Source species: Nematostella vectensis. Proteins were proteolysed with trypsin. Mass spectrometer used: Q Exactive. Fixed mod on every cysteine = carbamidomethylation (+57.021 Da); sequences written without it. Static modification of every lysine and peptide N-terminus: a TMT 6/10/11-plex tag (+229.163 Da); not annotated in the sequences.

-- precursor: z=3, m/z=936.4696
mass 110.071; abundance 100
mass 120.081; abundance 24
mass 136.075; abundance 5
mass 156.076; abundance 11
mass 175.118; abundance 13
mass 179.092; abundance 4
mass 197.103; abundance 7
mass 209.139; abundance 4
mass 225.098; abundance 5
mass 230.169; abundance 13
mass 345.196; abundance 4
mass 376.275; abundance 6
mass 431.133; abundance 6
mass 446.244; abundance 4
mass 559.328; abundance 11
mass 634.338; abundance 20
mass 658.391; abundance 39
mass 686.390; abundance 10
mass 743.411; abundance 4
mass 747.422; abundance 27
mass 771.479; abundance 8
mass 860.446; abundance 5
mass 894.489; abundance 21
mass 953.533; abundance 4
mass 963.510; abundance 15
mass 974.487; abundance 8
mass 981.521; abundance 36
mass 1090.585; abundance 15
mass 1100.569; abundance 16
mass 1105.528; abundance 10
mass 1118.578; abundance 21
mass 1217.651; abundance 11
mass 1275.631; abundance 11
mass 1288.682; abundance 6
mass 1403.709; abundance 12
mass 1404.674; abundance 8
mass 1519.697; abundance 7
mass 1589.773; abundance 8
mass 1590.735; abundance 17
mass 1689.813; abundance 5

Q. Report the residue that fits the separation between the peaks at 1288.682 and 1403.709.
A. Gap: 115.027 | Match: aspartate (D) | Residue mass: 115.027

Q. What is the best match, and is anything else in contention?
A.
1. AEGFIFSHVADEGLMNSDAGELLR | 0.99

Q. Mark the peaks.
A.
110.07  immonium H
120.08  immonium F
175.12  y1
197.10  internal SH-CO
225.10  internal SH
230.17  cleaved tag
634.34  b4
658.39  y6
747.42  b5
860.45  y8
894.49  b6
963.51  b7-H2O
974.49  y9
981.52  b7
1090.59  a8
1100.57  b8-H2O
1105.53  y10
1118.58  b8
1217.65  b9
1275.63  y12
1288.68  b10
1403.71  b11
1404.67  y13
1519.70  y14
1589.77  b13
1590.74  y15
1689.81  y16

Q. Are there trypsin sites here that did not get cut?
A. No.

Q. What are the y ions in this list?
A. y1, y6, y8, y9, y10, y12, y13, y14, y15 and y16.

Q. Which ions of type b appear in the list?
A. b4, b5, b6, b7, b8, b9, b10, b11 and b13.

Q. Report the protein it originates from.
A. Uncharacterized protein (NEMVEDRAFT_v1g175458, A7SXZ2), residues 127 to 150.